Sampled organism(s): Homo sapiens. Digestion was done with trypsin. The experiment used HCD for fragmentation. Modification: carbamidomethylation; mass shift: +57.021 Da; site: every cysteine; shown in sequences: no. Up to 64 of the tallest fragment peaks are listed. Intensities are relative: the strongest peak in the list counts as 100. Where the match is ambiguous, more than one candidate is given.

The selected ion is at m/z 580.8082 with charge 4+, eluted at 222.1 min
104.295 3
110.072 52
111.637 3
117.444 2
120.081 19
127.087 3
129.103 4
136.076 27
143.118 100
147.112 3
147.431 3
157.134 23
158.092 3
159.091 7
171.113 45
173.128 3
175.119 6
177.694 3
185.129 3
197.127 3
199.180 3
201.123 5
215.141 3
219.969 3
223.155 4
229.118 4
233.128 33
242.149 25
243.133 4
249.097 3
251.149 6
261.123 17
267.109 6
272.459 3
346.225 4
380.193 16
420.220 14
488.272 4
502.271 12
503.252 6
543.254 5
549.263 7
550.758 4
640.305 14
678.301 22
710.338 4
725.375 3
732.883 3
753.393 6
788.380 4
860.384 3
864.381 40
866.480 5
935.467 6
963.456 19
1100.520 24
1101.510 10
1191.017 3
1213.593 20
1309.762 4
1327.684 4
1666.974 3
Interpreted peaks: y1 = 175.119 | y4 = 420.220 | y5 = 549.263 | y6 = 678.301 | y7 = 864.381 | y8 = 963.456 | y9 = 1100.520 | y9^2+ = 550.758 | y10 = 1213.593 | b2 = 171.113 | b3 = 242.149 | y1-17 = 158.092 | y13-17^2+ = 788.380 | a2 = 143.118 | internal LA-28 = 157.134 | internal LA = 185.129 | internal LE-28 = 215.141 | internal HI-28 = 223.155 | internal PY-28 = 233.128 | internal LE = 243.133 | internal EH-18 = 249.097 | internal HI = 251.149 | internal PY = 261.123 | internal EH = 267.109 | internal LEH = 380.193 | internal PYLE = 503.252 | internal YLEH = 543.254 | internal PYLEH = 640.305 | internal PYLEHI = 753.393 | imm. H = 110.072 | imm. Y = 136.076 | imm. W = 159.091
Hits:
* GLAIPYLEHIIHVWEETGSR [secure]
Formula: C107H162N28O30 | Monoisotopic mass: 2319.2012 Da | Intensity explained: 80% | Backbone bonds with an ion: 10 of 19 | From protein: Vam6/Vps39-like protein (VPS39, Q96JC1) | Residues the ladder does not order: G1-L2, I4-I10, T17-S19